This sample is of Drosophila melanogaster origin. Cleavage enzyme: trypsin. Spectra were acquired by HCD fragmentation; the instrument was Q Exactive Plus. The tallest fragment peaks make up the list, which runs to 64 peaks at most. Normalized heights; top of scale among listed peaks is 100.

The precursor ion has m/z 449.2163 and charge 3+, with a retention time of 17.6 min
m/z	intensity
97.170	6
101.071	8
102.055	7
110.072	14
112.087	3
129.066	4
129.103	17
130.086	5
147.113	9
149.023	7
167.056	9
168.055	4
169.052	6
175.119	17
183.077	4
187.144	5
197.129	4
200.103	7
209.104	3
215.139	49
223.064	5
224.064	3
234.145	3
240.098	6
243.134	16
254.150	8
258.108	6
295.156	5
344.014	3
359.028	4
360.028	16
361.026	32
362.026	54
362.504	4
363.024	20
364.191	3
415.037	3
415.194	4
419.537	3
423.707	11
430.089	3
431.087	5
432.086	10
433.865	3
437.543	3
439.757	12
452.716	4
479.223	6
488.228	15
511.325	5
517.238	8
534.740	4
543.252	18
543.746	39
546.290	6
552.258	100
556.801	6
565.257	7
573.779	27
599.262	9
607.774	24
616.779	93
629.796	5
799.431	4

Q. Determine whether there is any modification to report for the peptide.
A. No, none.

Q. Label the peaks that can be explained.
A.
y1	175.119
y4++	295.156
y6++	423.707
y7++	488.228
y8++	552.258
y9++	616.779
b2	243.134
y6-NH3++	415.194
y7-H2O++	479.223
y8-H2O++	543.252
y8-NH3++	543.746
y9-H2O++	607.774
a2	215.139
internal EQ-H2O	240.098
internal EQ	258.108
imm Q	101.071
imm E	102.055
imm R-NH3	112.087

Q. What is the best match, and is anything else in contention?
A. LEQEQEERER
Reliability: high, 99%